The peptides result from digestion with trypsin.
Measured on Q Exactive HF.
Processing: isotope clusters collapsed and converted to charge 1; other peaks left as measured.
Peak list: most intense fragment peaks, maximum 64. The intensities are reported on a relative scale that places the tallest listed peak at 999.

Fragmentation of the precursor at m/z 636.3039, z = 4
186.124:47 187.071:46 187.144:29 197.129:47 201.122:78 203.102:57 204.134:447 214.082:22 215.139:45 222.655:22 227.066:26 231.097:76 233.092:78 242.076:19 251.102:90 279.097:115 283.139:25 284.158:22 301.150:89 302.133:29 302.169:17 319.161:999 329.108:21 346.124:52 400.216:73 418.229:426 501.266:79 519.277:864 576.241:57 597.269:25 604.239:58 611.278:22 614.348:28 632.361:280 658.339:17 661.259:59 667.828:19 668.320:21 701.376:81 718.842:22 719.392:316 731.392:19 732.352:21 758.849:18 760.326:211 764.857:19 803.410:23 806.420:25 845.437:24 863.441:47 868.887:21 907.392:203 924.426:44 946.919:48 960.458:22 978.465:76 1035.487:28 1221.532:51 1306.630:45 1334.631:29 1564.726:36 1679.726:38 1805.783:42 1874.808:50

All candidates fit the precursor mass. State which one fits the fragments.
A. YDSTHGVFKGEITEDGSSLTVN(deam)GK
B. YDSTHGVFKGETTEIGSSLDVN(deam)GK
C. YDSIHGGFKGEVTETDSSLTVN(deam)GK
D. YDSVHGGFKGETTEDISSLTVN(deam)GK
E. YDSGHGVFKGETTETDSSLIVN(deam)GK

A, peptide YDSTHGVFKGEITEDGSSLTVN(deam)GK. The matched b and y ions number 22 for A, 11 for B, 9 for C, 9 for D and 4 for E.

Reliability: confident, 99%
What each peak is:
m/z 204.134: y(2)
m/z 319.161: y(3)
m/z 418.229: y(4)
m/z 519.277: y(5)
m/z 632.361: y(6)
m/z 719.392: y(7)
m/z 806.420: y(8)
m/z 863.441: y(9)
m/z 978.465: y(10)
m/z 279.097: b(2)
m/z 604.239: b(5)
m/z 661.259: b(6)
m/z 760.326: b(7)
m/z 907.392: b(8)
m/z 1035.487: b(9)
m/z 1221.532: b(11)
m/z 611.278: b(11)(2+)
m/z 1334.631: b(12)
m/z 667.828: b(12)(2+)
m/z 1564.726: b(14)
m/z 1679.726: b(15)
m/z 868.887: b(16)(2+)
m/z 186.124: y(2)-H2O
m/z 301.150: y(3)-H2O
m/z 302.133: y(3)-NH3
m/z 400.216: y(4)-H2O
m/z 501.266: y(5)-H2O
m/z 614.348: y(6)-H2O
m/z 701.376: y(7)-H2O
m/z 845.437: y(9)-H2O
m/z 960.458: y(10)-H2O
m/z 1805.783: b(17)-H2O
m/z 946.919: b(18)-H2O(2+)
m/z 251.102: a(2)
m/z 576.241: a(5)
m/z 187.071: int. GE
m/z 187.144: int. IT-CO
m/z 197.129: int. IT-H2O
m/z 201.122: int. SL
m/z 203.102: int. TE-CO
m/z 215.139: int. IT
m/z 231.097: int. TE
m/z 284.158: int. SLT-H2O
m/z 302.169: int. SLT
m/z 346.124: int. TED